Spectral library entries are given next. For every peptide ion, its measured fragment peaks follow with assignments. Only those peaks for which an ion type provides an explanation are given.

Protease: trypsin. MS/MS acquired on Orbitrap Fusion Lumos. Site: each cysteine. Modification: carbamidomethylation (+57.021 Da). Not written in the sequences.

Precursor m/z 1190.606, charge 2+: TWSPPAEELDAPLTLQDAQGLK
m=147.1129;h=59 <y1+>
m=157.0969;h=89 <internal-SP-CO>
m=185.0918;h=67 <internal-SP>
m=260.1391;h=75 <a2+>
m=266.1493;h=111 <internal-PPA>
m=288.1336;h=62 <b2+>
m=298.1390;h=66 <internal-PAE>
m=317.2177;h=137 <y3+>
m=353.1796;h=46 <internal-SPPA>
m=395.1918;h=189 <internal-PPAE>
m=427.1823;h=72 <internal-PAEE>
m=445.2756;h=67 <y4+>
m=516.3137;h=211 <y5+>
m=524.2332;h=167 <internal-PPAEE>
m=540.2676;h=46 <internal-PAEEL>
m=631.3372;h=147 <y6+>
m=637.3136;h=157 <internal-PPAEEL>
m=655.2910;h=57 <internal-PAEELD>
m=668.3614;h=65 <internal-PLTLQD>
m=742.3703;h=70 <y7-NH3+>
m=759.3983;h=139 <y7+>
m=872.4824;h=119 <y8+>
m=973.5284;h=145 <y9+>
m=1165.6543;h=55 <y11-H2O+>
m=1183.6655;h=647 <y11+>
m=1254.7010;h=300 <y12+>
m=1369.7292;h=205 <y13+>
m=2006.0391;h=999 <y19+>
Certainty: very strong

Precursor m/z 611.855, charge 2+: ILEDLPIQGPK
m=147.1125;h=51 <y1+>
m=199.1801;h=999 <a2+>
m=227.1750;h=441 <b2+>
m=639.3837;h=151 <y6+>
m=752.4638;h=39 <y7+>
m=867.4895;h=69 <y8+>
m=996.5333;h=86 <y9+>
Certainty: very strong

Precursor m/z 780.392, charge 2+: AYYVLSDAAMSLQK
m=136.0755;h=999 <Y immonium>
m=147.1125;h=58 <y1+>
m=201.1227;h=36 <internal-LS>
m=207.1124;h=525 <a2+>
m=235.1074;h=633 <b2+>
m=235.1436;h=308 <internal-YV-CO>
m=242.1496;h=39 <internal-LQ>
m=257.1604;h=69 <y2-H2O+>
m=258.1444;h=131 <y2-NH3+>
m=263.1387;h=173 <internal-YV>
m=275.1709;h=130 <y2+>
m=299.1387;h=63 <internal-YY-CO>
m=327.1321;h=109 <internal-YY>
m=345.1392;h=73 <internal-SDAA>
m=376.2223;h=41 <internal-YVL>
m=388.2544;h=128 <y3+>
m=398.1702;h=846 <b3+>
m=426.2010;h=42 <internal-YYV>
m=469.2463;h=84 <a4+>
m=475.2871;h=332 <y4+>
m=497.2394;h=133 <b4+>
m=606.3285;h=191 <y5+>
m=677.3665;h=173 <y6+>
m=748.4002;h=217 <y7+>
m=863.4272;h=230 <y8+>
m=933.4370;h=36 <y9-NH3+>
m=950.4589;h=698 <y9+>
m=1045.5365;h=36 <y10-H2O+>
m=1063.5450;h=697 <y10+>
m=1162.6093;h=238 <y11+>
m=1325.6740;h=91 <y12+>
Certainty: very strong

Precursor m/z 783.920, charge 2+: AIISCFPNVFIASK
m=120.0807;h=180 <F immonium>
m=129.1019;h=119 <y1-H2O+>
m=133.0425;h=113 <C(cam) immonium>
m=147.1124;h=106 <y1+>
m=157.1334;h=607 <a2+>
m=185.1282;h=542 <b2+>
m=201.1233;h=123 <internal-IS>
m=212.1030;h=108 <internal-PN>
m=234.1446;h=101 <y2+>
m=248.0697;h=110 <internal-SC>
m=298.2114;h=166 <b3+>
m=305.1809;h=223 <y3+>
m=311.1717;h=265 <internal-PNV>
m=418.2639;h=134 <y4+>
m=458.2401;h=245 <internal-FPNV>
m=565.3371;h=242 <y5+>
m=571.3243;h=67 <internal-PNVFI>
m=642.3605;h=73 <internal-PNVFIA>
m=875.4963;h=999 <y8+>
m=1022.5677;h=370 <y9+>
m=1182.5985;h=205 <y10+>
m=1269.6273;h=472 <y11+>
Certainty: very strong

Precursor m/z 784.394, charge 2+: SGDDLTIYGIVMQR
m=145.0602;h=58 <b2+>
m=175.1185;h=94 <y1+>
m=187.1433;h=47 <internal-LT-CO>
m=197.1280;h=31 <internal-LT-H2O>
m=215.1384;h=42 <internal-LT>
m=260.0855;h=106 <b3+>
m=286.1493;h=40 <y2-NH3+>
m=288.0817;h=34 <internal-GDD>
m=303.1756;h=42 <y2+>
m=312.1539;h=31 <internal-DLT-H2O>
m=330.1642;h=30 <internal-DLT>
m=334.1749;h=46 <internal-IYG>
m=357.1034;h=53 <b4-H2O+>
m=375.1132;h=242 <b4+>
m=417.1920;h=53 <y3-NH3+>
m=434.2158;h=103 <y3+>
m=460.2029;h=79 <a5+>
m=470.1863;h=41 <b5-H2O+>
m=488.1959;h=54 <b5+>
m=533.2852;h=132 <y4+>
m=571.2348;h=145 <b6-H2O+>
m=589.2450;h=33 <b6+>
m=646.3708;h=74 <y5+>
m=684.3182;h=35 <b7-H2O+>
m=703.3898;h=478 <y6+>
m=866.4528;h=999 <y7+>
m=979.5342;h=470 <y8+>
m=1080.5861;h=696 <y9+>
m=1193.6692;h=64 <y10+>
Certainty: very strong

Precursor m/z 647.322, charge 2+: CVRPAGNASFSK
m=120.0806;h=137 <F immonium>
m=129.1022;h=98 <y1-H2O+>
m=130.0854;h=54 <y1-NH3+>
m=147.1125;h=99 <y1+>
m=216.1333;h=40 <y2-H2O+>
m=232.1109;h=29 <a2+>
m=234.1444;h=175 <y2+>
m=260.1070;h=35 <b2+>
m=378.1845;h=56 <b7++>
m=381.2122;h=64 <y3+>
m=413.7013;h=69 <b8++>
m=416.2046;h=57 <b3+>
m=468.2445;h=35 <y4+>
m=755.3585;h=58 <b7+>
m=798.3984;h=49 <a8+>
m=826.3941;h=61 <b8+>
m=878.4365;h=41 <y9+>
m=885.4278;h=65 <a9+>
m=895.4183;h=227 <b9-H2O+>
m=913.4291;h=211 <b9+>
m=1032.5035;h=225 <a10+>
m=1060.4915;h=126 <b10+>
m=1119.5299;h=72 <a11+>
m=1147.5273;h=90 <b11+>
m=1293.6342;h=999 <precursor+>
Certainty: very strong